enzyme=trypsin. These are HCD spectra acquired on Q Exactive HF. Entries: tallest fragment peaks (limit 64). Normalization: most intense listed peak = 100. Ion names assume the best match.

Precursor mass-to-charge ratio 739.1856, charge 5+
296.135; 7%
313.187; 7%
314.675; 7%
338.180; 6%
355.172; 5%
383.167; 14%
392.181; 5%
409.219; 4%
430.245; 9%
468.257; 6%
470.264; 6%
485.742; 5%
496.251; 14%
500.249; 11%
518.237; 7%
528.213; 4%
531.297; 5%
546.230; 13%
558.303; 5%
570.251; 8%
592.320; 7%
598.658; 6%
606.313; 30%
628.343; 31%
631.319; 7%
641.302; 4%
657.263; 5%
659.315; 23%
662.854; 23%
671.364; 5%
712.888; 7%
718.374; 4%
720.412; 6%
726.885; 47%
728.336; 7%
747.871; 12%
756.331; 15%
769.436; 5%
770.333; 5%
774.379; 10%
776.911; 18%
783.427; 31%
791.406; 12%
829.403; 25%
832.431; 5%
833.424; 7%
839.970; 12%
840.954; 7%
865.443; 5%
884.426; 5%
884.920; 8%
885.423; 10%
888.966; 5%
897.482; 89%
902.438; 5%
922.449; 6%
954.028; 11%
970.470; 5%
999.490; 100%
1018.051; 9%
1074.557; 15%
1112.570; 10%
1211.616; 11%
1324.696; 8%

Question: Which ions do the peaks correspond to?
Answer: 296.135 -> internal ASH; 313.187 -> b3; 338.180 -> internal SHI; 383.167 -> internal SASH; 409.219 -> internal ASHI; 430.245 -> y3; 470.264 -> internal QLID; 500.249 -> y8^2; 558.303 -> y4; 570.251 -> internal PQSEQ; 598.658 -> b15^3; 606.313 -> b10^2; 662.854 -> b11^2; 718.374 -> b12-NH3^2; 726.885 -> b12^2; 747.871 -> y13^2; 756.331 -> internal PQSEQW; 774.379 -> y6; 783.427 -> b13^2; 829.403 -> y14^2; 839.970 -> b14^2; 884.426 -> y7-H2O; 884.920 -> y15-NH3^2; 885.423 -> y15-NH3^2 isotope; 888.966 -> b15-NH3^2; 897.482 -> b15^2; 902.438 -> y7; 954.028 -> b16^2; 999.490 -> y8; 1018.051 -> b17^2; 1074.557 -> b9; 1112.570 -> y9; 1211.616 -> b10; 1324.696 -> b11

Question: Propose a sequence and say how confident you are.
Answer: LQAVDDRYIHLQLIDIQYSASHIPQSEQWPK, 99%
Probable co-eluting peptide: DLYANTVLSGGTTMYPGIADR (3+), giving 392.181 -> b3; 628.343 -> y6; 791.406 -> y7; 922.449 -> y8